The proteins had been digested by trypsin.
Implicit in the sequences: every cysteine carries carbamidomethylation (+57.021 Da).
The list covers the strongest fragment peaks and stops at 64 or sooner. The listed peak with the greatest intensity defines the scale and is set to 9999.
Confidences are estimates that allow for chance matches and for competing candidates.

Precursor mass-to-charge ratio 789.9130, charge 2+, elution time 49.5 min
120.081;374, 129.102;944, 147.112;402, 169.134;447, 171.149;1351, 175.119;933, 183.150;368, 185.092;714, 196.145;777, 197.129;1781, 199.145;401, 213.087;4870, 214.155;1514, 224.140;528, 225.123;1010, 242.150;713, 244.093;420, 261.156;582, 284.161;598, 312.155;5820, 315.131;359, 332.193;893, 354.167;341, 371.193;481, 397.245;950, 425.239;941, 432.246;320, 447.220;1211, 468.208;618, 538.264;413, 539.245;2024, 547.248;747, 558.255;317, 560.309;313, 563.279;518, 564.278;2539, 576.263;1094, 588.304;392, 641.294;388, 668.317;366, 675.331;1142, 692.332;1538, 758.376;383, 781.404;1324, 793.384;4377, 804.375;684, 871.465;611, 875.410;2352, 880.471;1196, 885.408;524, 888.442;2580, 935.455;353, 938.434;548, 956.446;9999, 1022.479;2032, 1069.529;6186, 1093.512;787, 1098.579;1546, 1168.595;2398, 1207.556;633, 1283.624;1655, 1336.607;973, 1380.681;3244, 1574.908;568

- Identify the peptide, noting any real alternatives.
  VVPDVIYTQPYER, almost certain, 99%

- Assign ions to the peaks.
  169.134 int VP-CO, 171.149 a2, 175.119 y1, 185.092 int PD-CO, 197.129 int VP, 199.145 b2, 213.087 int PD, 312.155 int VPD, 425.239 int PDVI, 547.248 y4-NH3, 564.278 y4, 588.304 int PDVIY, 692.332 y5, 781.404 precursor-NH3 2+, 793.384 y6, 938.434 y7-H2O, 956.446 y7, 1069.529 y8, 1168.595 y9, 1283.624 y10, 1380.681 y11
Probable second peptide in the scan: VAHQTMIVVDSSPLPVEGTETR (3+), giving 563.279 y5, 668.317 b6, 880.471 b8, 888.442 y8, 1098.579 y10